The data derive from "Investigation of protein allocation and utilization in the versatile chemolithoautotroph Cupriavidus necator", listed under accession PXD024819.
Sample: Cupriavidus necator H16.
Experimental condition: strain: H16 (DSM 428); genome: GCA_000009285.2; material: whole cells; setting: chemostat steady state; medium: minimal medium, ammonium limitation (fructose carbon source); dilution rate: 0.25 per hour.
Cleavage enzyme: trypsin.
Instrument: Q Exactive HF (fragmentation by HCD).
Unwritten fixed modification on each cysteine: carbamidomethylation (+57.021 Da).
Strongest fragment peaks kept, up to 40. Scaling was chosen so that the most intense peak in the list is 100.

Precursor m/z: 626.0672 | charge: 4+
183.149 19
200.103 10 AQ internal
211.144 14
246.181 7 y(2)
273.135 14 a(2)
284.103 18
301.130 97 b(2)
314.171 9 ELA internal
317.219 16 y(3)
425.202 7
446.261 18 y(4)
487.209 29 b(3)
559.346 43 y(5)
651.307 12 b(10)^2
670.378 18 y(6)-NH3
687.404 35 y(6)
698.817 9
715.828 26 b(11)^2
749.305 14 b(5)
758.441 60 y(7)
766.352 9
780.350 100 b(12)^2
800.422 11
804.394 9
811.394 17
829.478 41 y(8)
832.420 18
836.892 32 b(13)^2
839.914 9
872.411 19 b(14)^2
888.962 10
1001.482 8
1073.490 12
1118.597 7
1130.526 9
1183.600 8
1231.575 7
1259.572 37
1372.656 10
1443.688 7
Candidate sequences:
  YHWFDIRPADEELAAQLEAVK - 0.99
Modified residues: none
Formula: C115H169N29O34
Monoisotopic mass: 2500.2387 Da
Mass error: +0.4 ppm
Matched intensity: 70%
Bond coverage: 13 of 20
Species: Cupriavidus necator
Precursor neutral mass: 2500.240 Da
Order not fixed by the main ion series: Y1-H2, F4-D5, I6-D10, V20-K21